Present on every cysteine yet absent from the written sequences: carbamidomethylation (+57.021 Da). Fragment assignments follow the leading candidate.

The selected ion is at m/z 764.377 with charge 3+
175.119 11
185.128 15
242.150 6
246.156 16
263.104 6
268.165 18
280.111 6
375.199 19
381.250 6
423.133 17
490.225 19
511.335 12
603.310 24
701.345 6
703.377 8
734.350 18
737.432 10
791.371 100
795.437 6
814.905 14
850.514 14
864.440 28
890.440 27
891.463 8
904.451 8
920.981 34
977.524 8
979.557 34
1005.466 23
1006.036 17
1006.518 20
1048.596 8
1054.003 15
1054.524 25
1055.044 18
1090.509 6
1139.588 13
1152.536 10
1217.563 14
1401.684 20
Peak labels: 175.119 y1, 246.156 y2, 375.199 y3, 490.225 y4, 603.310 y5, 734.350 y6, 791.371 y7, 890.440 y8, 1005.466 y9, 1152.536 y10, 1054.003 y18(2+), 185.128 b2, 242.150 b3, 511.335 b5, 737.432 b7, 850.514 b8, 979.557 b9, 1139.588 b10, 1401.684 b12, 701.345 b12(2+), 263.104 int. FD, 423.133 int. CFD
Likeliest peptide: AIGLRPELECFDVGMIDEAR (near certain)
Modifications: only the fixed ones
Share of listed intensity explained: 63%
From protein: 3-keto-5-aminohexanoate cleavage protein (MXAN_4384, Q1D466)
Precursor neutral mass: 2290.109 Da
Residues whose order the peaks leave open: A1-I2, L4-R5, P6-E7

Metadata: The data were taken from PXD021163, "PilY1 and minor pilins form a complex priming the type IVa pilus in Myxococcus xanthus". The sample was prepared from Myxococcus xanthus DK 1622. Conditions of this sample: strain: DK1622 derivative. The proteins had been digested by trypsin. Mass spectrometer: Q Exactive.